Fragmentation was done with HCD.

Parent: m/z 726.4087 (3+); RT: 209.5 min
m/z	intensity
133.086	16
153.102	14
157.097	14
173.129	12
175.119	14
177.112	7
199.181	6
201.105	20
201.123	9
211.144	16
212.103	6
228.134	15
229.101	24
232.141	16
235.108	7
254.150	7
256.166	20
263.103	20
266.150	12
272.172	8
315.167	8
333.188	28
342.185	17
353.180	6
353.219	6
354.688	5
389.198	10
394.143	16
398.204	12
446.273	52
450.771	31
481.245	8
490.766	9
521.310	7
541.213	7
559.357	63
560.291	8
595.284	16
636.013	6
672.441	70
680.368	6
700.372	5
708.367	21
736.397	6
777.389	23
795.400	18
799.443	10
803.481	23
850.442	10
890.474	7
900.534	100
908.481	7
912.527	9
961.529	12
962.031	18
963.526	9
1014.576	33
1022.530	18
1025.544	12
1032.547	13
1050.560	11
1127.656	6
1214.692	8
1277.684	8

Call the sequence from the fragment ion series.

At charge 3+, a precursor m/z of 726.4087 gives a neutral mass of 2176.204 Da.

y-ion series, C-terminus onward, starting at 19.018 (water plus a proton):
y1 175.119: +156.101 = R
y2 232.141: +57.022 = G
y3 333.188: +101.047 = T
y4 446.273: +113.085 = L/I
y5 559.357: +113.084 = L/I
y6 672.441: +113.084 = L/I
y7 803.481: +131.040 = M
y8 900.534: +97.053 = P
y9 1014.576: +114.042 = N
y10 1127.656: +113.080 = L/I
y11 1214.692: +87.036 = S
Going from the last y ion to the whole peptide (MH+): 962.52 = residues not identified by this step

b ions in order from the N-terminus, measured from a proton (1.007):
b? 157.097: +156.090 = perhaps R, or G + V (order unknown)
b? 256.166: +99.069 = V
b? 353.219: +97.053 = P
b? 521.310: +168.091 = perhaps A + P (order unknown)
b? 736.397: +215.087 = perhaps N + T, or Q + S (order unknown)
b? 850.442: +114.045 = N
b? 963.526: +113.084 = L/I
b? 1050.560: +87.034 = S
b? 1277.684: +227.124 = perhaps A + R, or L/I + N, or Q + V (order unknown)

Sequence with mass gaps: [156.090 Da]VP[168.091 Da][215.087 Da]NLSLNPMLLLTGR. Leu and Ile weigh the same, so both are written L.

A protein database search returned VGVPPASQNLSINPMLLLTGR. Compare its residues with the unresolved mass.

VG weighs 156.090, for the gap of 156.090.
PA weighs 168.090, for the gap of 168.091.
SQ weighs 215.091, for the gap of 215.087.
Total: 2176.204 Da calculated, 2176.204 Da from the precursor.

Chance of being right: 99%
Identified fragments: 157.097 b2 | 173.129 int. LS-CO | 175.119 y1 | 201.105 int. PM-CO | 201.123 int. LS | 212.103 int. NP | 228.134 int. NL | 229.101 int. PM | 232.141 y2 | 254.150 int. GVP | 256.166 b3 | 266.150 int. PPA | 315.167 int. NLS | 333.188 y3 | 342.185 int. PML | 353.180 int. PPAS | 353.219 b4 | 446.273 y4 | 450.771 y8 2+ | 481.245 int. PPASQ | 521.310 b6 | 559.357 y5 | 595.284 int. PPASQN | 672.441 y6 | 736.397 b8 | 803.481 y7 | 850.442 b9 | 900.534 y8 | 961.529 y18 2+ | 962.031 y18 2+ isotope | 963.526 b10 | 1014.576 y9 | 1032.547 b11-H2O | 1050.560 b11 | 1127.656 y10 | 1214.692 y11 | 1277.684 b13